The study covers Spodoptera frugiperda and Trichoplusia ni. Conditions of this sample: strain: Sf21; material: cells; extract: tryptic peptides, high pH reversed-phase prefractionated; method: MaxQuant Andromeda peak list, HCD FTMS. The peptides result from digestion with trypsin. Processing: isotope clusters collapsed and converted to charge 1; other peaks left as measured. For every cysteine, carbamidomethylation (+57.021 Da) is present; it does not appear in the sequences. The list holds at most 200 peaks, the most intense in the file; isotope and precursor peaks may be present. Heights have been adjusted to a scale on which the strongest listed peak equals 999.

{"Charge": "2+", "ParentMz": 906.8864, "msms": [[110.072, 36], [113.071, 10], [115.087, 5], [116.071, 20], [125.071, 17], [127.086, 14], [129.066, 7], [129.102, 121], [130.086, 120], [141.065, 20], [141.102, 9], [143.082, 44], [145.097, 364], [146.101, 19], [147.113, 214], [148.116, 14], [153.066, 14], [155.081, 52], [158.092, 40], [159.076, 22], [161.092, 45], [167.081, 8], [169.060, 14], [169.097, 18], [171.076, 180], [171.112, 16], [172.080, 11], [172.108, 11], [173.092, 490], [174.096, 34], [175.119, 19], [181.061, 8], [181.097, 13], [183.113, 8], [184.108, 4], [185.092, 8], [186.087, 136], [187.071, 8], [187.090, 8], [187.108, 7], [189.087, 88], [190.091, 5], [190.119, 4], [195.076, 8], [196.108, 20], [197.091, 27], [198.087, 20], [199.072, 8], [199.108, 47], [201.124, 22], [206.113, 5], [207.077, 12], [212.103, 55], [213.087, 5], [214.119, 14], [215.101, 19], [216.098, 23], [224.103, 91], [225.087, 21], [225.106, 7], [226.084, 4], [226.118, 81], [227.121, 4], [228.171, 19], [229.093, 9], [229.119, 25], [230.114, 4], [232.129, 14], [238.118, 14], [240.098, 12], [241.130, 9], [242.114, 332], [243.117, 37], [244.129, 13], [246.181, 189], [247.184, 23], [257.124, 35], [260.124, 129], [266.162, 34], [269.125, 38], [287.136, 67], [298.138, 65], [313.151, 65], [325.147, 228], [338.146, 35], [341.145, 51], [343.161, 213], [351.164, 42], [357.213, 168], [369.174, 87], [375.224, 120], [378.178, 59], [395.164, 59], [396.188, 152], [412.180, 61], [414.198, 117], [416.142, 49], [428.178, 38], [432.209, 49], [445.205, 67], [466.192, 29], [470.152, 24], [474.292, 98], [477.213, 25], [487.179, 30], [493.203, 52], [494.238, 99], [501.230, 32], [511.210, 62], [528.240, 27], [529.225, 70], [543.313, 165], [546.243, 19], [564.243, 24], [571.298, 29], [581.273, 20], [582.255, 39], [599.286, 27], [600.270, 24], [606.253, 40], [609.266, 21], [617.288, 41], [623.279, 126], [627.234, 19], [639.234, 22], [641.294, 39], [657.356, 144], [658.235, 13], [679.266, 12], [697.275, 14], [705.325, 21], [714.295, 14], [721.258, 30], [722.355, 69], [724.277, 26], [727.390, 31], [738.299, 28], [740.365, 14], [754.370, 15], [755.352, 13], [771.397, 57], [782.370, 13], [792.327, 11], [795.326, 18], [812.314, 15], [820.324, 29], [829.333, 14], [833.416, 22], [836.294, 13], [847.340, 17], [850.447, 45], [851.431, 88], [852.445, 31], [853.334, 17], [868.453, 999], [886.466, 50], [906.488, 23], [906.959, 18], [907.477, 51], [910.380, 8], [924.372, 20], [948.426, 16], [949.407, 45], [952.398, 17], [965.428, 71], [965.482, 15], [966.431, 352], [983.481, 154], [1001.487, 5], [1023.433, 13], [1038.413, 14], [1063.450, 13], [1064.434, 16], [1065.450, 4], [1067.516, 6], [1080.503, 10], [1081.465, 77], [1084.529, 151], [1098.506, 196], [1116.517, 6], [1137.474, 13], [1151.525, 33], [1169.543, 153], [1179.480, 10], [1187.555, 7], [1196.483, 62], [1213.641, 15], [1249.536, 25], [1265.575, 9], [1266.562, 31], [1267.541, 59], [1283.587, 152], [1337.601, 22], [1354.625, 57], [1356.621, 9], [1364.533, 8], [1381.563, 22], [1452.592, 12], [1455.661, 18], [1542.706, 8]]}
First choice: TASTANADDPNNS[Phospho]VEVK (confidence 99%)
Mods: phosphorylation on S13
Mass error: +0.4 ppm
Intensity explained: 65%
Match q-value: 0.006
From protein: H/ACA ribonucleoprotein complex subunit 4 (LOC118278586, A0A2H1VJ55)
Organism: Spodoptera frugiperda
Observed mass: 1811.758 Da
Stretches of unproven order: T1-A2, N6-A7, P10-N12
Peak identities: 129.10 = y1-H2O | 130.09 = y1-NH3 | 141.07 = internal-AS-H2O | 145.10 = a2 | 146.10 = a2 isotope | 147.11 = y1 | 148.12 = y1 isotope | 155.08 = b2-H2O | 158.09 = internal-AN-CO | 159.08 = internal-AS | 161.09 = internal-ST-CO | 171.08 = internal-ST-H2O | 172.08 = internal-ST-H2O isotope | 173.09 = b2 | 174.10 = b2 isotope | 184.11 = internal-PN-CO | 185.09 = internal-DP-CO | 186.09 = internal-AN | 187.07 = internal-AD | 187.09 = internal-AN isotope | 189.09 = internal-ST | 190.09 = internal-ST isotope | 201.12 = internal-VE-CO | 212.10 = internal-PN | 213.09 = internal-DP | 228.17 = y2-H2O | 229.09 = internal-NN | 229.12 = internal-VE | 232.13 = a3 | 242.11 = b3-H2O | 243.12 = b3-H2O isotope | 246.18 = y2 | 247.18 = y2 isotope | 257.12 = internal-ANA | 260.12 = b3 | 269.13 = internal-TAN-H2O | 287.14 = internal-TAN | 343.16 = b4-H2O | 357.21 = y3-H2O | 375.22 = y3 | 414.20 = b5-H2O | 416.14 = internal-NADD | 432.21 = b5 | 474.29 = y4 | 528.24 = b6-H2O | 529.23 = b6-NH3 | 543.31 = y5-H3PO4 | 617.29 = b7 | 623.28 = y5-H2O | 641.29 = y5 | 657.36 = y6-H3PO4 | 721.26 = internal-PNNS[Phospho]VE | 771.40 = y7-H3PO4 | 829.33 = b9-H2O | 847.34 = b9 | 868.45 = y8-H3PO4 | 948.43 = y8-H2O | 949.41 = y8-NH3 | 966.43 = y8 | 983.48 = y9-H3PO4 | 1063.45 = y9-H2O | 1064.43 = y9-NH3 | 1081.47 = y9 | 1098.51 = y10-H3PO4 | 1169.54 = y11-H3PO4 | 1196.48 = y10 | 1283.59 = y12-H3PO4 | 1354.63 = y13-H3PO4 | 1364.53 = y12-NH3 | 1381.56 = y12 | 1452.59 = y13 | 1455.66 = y14-H3PO4 | 1542.71 = y15-H3PO4